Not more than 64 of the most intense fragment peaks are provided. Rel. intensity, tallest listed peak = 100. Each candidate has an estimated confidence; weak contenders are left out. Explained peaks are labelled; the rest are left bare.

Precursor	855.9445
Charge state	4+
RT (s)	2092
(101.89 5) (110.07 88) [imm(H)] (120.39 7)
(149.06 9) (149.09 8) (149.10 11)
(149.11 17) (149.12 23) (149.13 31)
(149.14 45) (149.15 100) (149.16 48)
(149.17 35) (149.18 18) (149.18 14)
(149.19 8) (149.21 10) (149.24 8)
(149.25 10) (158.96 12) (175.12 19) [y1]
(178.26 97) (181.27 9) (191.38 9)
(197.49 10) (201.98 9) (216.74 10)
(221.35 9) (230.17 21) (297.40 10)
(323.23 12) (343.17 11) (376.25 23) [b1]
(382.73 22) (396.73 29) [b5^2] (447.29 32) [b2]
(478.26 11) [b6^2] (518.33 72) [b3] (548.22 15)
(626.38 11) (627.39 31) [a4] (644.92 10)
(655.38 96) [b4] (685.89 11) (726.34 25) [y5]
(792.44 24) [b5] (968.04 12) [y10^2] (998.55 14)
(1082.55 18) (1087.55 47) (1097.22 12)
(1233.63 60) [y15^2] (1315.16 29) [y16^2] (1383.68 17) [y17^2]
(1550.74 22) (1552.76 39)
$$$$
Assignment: [TMTpro]-AAAHHYGAQC[Carbamidomethyl]DK[TMTpro]TNK[TMTpro]EFMLC[Carbamidomethyl]R
Assignment confidence: 0.90
Mods: a TMTpro tag on the N-terminus, carbamidomethylation on C10, a TMTpro tag on K12, a TMTpro tag on K15 and carbamidomethylation on C20 | Calculated monoisotopic mass: 3419.7471 Da | Intensity explained: 40% | Backbone bonds with an ion: 9 of 20 | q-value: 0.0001 | Taxon: Mus musculus | Precursor neutral mass: 3419.749 Da | Residues the ladder does not order: G7-D11, K12-E16, F17-C20

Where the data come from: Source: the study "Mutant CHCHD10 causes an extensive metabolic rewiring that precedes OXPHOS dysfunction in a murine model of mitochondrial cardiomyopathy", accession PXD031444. The sample was taken from Mus musculus. Experimental condition: material: heart. Protease: trypsin. Fragmentation was carried out by HCD, with Orbitrap Fusion Lumos as the instrument.